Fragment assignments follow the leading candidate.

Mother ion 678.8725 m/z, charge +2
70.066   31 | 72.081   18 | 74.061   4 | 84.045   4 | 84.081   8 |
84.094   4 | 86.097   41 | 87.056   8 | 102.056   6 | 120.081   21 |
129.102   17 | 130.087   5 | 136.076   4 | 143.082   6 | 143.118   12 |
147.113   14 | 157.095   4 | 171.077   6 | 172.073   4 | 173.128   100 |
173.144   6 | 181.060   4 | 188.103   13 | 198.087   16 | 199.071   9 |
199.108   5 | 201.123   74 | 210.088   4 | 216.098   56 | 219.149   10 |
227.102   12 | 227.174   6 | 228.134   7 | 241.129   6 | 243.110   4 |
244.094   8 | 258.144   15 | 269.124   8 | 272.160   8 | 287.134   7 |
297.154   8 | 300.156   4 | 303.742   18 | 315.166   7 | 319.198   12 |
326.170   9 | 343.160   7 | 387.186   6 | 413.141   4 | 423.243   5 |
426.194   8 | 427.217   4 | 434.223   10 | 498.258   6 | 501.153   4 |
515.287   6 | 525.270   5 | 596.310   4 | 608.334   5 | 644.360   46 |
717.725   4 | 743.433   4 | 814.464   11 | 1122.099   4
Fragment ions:
| m/z | ion |
|---|---|
| 147.113 | y1 |
| 319.198 | y3 |
| 434.223 | y4 |
| 644.360 | y6 |
| 743.433 | y7 |
| 814.464 | y8 |
| 201.123 | b2 |
| 272.160 | b3 |
| 387.186 | b4 |
| 129.102 | y1-H2O |
| 130.087 | y1-NH3 |
| 426.194 | b5-H2O |
| 525.270 | b6-H2O |
| 173.128 | a2 |
| 157.095 | GV internal |
| 228.134 | GVA internal |
| 244.094 | ADG internal |
| 300.156 | LAD internal |
| 326.170 | PID internal |
| 343.160 | ADGV internal |
| 427.217 | PIDT internal |
| 498.258 | PIDTA internal |
| 70.066 | immonium P |
| 72.081 | immonium V |
| 74.061 | immonium T |
| 84.081 | immonium K-NH3 |
| 86.097 | immonium L/I |
Top candidate: SLADGVAVPIDTAK
Posterior probability: 99%
Modified residues: none | Formula: C59H101N15O21 | Precursor mass error: +0.6 ppm | Explained intensity: 59% | Cleavages seen: 9 of 13 | Measured neutral mass: 1355.730 Da | Peptide ends: one end was not made by the enzyme | Order not fixed by the main ion series: S1-L2, G5-V6, P9-I10, T12-A13

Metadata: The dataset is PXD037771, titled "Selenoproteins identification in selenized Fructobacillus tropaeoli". Sample organism: Fructobacillus tropaeoli. The study examines how the lactic acid bacterium Fructobacillus tropaeoli CRL 2034 makes selenoproteins. Cells were grown with 0 or 5 ppm selenium, and their cell-free extracts were separated by size-exclusion chromatography with selenium detection by ICP-MS. The main selenium peak was then digested and analysed by shotgun proteomics. Proteins were proteolysed with trypsin. The instrument was Q Exactive HF, and the fragmentation method was HCD.